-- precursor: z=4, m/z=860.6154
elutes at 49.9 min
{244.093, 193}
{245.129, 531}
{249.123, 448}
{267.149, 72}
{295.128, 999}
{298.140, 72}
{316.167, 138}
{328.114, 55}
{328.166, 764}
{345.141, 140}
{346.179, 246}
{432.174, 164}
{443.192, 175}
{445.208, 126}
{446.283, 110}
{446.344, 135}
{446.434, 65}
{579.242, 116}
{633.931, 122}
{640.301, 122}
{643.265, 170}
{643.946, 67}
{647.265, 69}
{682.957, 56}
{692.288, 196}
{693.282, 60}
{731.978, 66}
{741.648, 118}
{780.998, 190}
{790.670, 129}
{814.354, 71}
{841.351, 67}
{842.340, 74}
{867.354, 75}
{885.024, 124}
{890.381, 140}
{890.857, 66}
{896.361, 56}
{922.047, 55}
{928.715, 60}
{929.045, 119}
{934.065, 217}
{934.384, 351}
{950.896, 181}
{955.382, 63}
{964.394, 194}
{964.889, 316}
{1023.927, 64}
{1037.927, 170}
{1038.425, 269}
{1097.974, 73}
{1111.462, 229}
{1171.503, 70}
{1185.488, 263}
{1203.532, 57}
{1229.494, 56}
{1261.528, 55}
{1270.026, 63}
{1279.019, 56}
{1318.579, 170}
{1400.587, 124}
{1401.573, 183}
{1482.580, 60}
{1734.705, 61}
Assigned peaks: y2 +FE at 295.13; y5 +PFT at 640.30; b2 +FP at 245.13; b3 +A at 316.17; b4 +E at 445.21; b6 +SD at 647.27; b8 +KD at 890.38; b12 at 1318.58; b15(2+) +HM(diox)D at 867.35; b17(2+) +GH at 964.39; b17(3+) at 643.27; b18(2+) +F at 1037.93; b18(3+) at 692.29; b19(2+) +F at 1111.46; b22(2+) +FST at 1279.02; b24(2+) +QD at 1400.59; b24(3+) at 934.07; b17-18(2+) at 955.38; b22-18(2+) at 1270.03; int PAE at 298.14; int PFT-18 at 328.17; int TQD at 345.14; int PFT at 346.18; int STQD at 432.17; b17(2+) iso1 at 964.89; b18(2+) iso1 at 1038.43
Sequence: FPAESDKDALEDHM(diox)DGHFFFSTQDPFTFE, probability 85%
Modified residues: dioxidation on M14 | Monoisotopic mass: 3438.4299 Da | Explained intensity: 57% | Cleavages seen: 13 of 28 | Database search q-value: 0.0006 | Protein: Calcium-binding and coiled-coil domain-containing protein 1 (CALCOCO1, Q9P1Z2) | Position in protein: 663-691 | Observed mass: 3438.432 Da | Order not fixed by the main ion series: F1-P2, S5-D6, K7-D8, A9-D12, H13-D15, G16-H17, F20-T22, Q23-D24, P25-T27, F28-E29

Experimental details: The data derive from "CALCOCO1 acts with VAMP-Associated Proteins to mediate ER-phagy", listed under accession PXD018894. Sample from Homo sapiens. Experimental condition: strain: Flp-In T-REx HEK293; material: cell lysate; genotype: stable expression of EGFP-CALCOCO1; treatment: bait: EGFP-CALCOCO1; extract: GFP immunoprecipitate. The protein sample was treated with trypsin for digestion. Which instrument and fragmentation? Q Exactive and HCD.